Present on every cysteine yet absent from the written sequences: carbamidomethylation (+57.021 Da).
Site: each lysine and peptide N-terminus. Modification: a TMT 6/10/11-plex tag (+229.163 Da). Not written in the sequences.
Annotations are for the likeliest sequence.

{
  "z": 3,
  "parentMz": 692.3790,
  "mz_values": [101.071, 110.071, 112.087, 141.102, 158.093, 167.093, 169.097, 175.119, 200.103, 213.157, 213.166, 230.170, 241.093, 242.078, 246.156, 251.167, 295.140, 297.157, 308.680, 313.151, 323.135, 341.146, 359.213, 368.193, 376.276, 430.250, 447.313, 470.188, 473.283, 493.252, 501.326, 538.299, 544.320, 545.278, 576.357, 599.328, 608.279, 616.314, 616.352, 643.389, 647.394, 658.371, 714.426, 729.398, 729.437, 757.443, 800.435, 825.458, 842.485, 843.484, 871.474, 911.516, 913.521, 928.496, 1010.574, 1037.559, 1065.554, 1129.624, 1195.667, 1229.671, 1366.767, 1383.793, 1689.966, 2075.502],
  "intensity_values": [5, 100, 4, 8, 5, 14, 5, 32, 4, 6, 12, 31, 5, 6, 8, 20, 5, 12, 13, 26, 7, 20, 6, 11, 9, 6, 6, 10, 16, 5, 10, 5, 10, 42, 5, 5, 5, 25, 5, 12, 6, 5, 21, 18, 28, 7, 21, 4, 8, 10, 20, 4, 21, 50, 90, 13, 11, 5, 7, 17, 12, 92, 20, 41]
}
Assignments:
ion	m/z
immonium Q	101.071
immonium H	110.071
immonium R-NH3	112.087
int PA-CO	141.102
y1-NH3+	158.093
int PA	169.097
y1+	175.119
int AQ	200.103
intact tag	230.170
y2+	246.156
int PAQ	297.157
b1+	359.213
int PAQA	368.193
b2+	430.250
y4+	473.283
int PAQAVA	538.299
y5+	544.320
b3+	545.278
b4+	616.314
y6+	643.389
y7+	714.426
b5+	729.398
b6+	800.435
y8-NH3+	825.458
y8+	842.485
a7+	843.484
b7+	871.474
y9+	913.521
b8+	928.496
y10+	1010.574
a9+	1037.559
b9+	1065.554
Possible identities:
1. EAN[Deamidated]ALAAGHPAQAVAINAR (99%)
Mods: deamidation on N3
Theoretical neutral mass: 2074.1122 Da
Precursor mass error: +1.4 ppm
Explained intensity: 59%
Backbone bonds with an ion: 17 of 18
Protein match: Spectrin beta chain, non-erythrocytic 2 (SPTBN2, O15020)
Taxon: Homo sapiens
Precursor neutral mass: 2074.115 Da
Order not fixed by the main ion series: I16-N17

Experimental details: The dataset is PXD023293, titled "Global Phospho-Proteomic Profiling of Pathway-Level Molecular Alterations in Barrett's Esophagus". Source species: Homo sapiens. Sample conditions: material: esophageal biopsy; multiplexed: Barrett's esophagus, paired adjacent normal and non-Barrett's control biopsies. Proteolytic enzyme: trypsin. Tandem mass spectra were obtained on Q Exactive HF-X. Note that fragments of known charge are reported as if singly charged.